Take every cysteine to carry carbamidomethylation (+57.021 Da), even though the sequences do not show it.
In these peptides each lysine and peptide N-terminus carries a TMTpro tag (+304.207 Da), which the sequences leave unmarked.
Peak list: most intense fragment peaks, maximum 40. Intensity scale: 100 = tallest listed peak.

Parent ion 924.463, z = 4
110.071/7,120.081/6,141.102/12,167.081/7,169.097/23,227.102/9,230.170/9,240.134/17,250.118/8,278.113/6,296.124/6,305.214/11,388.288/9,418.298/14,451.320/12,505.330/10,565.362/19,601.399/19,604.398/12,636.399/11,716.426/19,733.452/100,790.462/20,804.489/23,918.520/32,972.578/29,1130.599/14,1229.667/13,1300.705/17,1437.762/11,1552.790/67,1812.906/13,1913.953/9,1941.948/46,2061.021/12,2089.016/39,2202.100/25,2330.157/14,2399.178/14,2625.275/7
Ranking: {"LSVGEQPDVAHDPYEFLQS(ph)PEPAAPAKN": "almost certain, 99%"}
Elemental formula: C150[13C]14H251N36[15N]4O54P | Theoretical neutral mass: 3693.8213 Da | Matched intensity: 92% | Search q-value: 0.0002 | From protein: Bromodomain-containing protein 9 (Brd9, Q3UQU0) | Protein positions: 569-596 | Species: Mus musculus | Neutral mass: 3693.823 Da
Matched peaks: y2 at 565.362; y3 at 636.399; y4 at 733.452; y5 at 804.489; y7 at 972.578; b1 at 418.298; b2 at 505.330; b3 at 604.398; b5 at 790.462; b6 at 918.520; b8 at 1130.599; b9 at 1229.667; b10 at 1300.705; b11 at 1437.762; b12 at 1552.790; b14 at 1812.906; b15 at 1941.948; b16 at 2089.016; b17 at 2202.100; b18 at 2330.157; y4-17 at 716.426; b19-98 at 2399.178; b21-98 at 2625.275; a15 at 1913.953; a16 at 2061.021; internal-PA-28 at 141.102; internal-PA at 169.097; internal-PE at 227.102; internal-PAA at 240.134; internal-PAK at 601.399; immonium H at 110.071; immonium F at 120.081; whole tag at 305.214

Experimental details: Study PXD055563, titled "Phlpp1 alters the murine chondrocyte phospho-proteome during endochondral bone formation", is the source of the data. organism=Mus musculus. Protease: trypsin. Mass spectrometer used: Orbitrap Fusion Lumos.